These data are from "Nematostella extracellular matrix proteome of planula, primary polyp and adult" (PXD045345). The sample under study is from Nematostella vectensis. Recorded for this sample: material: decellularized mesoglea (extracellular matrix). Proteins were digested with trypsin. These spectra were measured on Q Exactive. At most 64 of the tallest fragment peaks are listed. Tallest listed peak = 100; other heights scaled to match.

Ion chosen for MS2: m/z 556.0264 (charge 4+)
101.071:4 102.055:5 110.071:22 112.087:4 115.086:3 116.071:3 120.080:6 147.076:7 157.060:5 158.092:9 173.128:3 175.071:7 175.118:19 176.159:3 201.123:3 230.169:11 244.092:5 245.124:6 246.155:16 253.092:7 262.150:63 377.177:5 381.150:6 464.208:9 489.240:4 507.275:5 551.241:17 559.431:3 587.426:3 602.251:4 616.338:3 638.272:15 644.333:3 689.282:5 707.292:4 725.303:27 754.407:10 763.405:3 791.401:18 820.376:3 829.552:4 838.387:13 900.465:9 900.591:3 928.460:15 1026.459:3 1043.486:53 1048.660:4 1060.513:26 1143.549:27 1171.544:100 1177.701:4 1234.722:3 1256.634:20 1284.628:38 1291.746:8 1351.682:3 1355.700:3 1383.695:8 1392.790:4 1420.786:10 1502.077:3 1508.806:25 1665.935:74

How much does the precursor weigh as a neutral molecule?
The value is 2220.076 Da, the product of (m/z − 1.00728) and 4.

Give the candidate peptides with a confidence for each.
(tmt)-YNHFHDQLVLSSSSDSR
Match probability: 99%

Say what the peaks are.
175.12 y(1)
262.15 y(2)
377.18 y(3)
464.21 y(4)
551.24 y(5)
638.27 y(6)
725.30 y(7)
838.39 y(8)
507.28 b(2)
644.33 b(3)
791.40 b(4)
928.46 b(5)
1043.49 b(6)
1171.54 b(7)
1284.63 b(8)
1383.70 b(9)
158.09 y(1)-NH3
245.12 y(2)-NH3
707.29 y(7)-H2O
820.38 y(8)-H2O
1026.46 b(6)-NH3
616.34 a(3)
763.41 a(4)
900.47 a(5)
1143.55 a(7)
1256.63 a(8)
1355.70 a(9)
147.08 SS-CO internal
157.06 SS-H2O internal
173.13 LS-CO internal
175.07 SS internal
201.12 LS internal
244.09 DQ internal
253.09 HD internal
381.15 HDQ internal
101.07 imm. Q
110.07 imm. H
112.09 imm. R-NH3
120.08 imm. F
230.17 intact tag

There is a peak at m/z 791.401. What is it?
You are looking at b(4) at m/z 791.401, which corresponds to the first 4 residues (YNHF), charge 1+.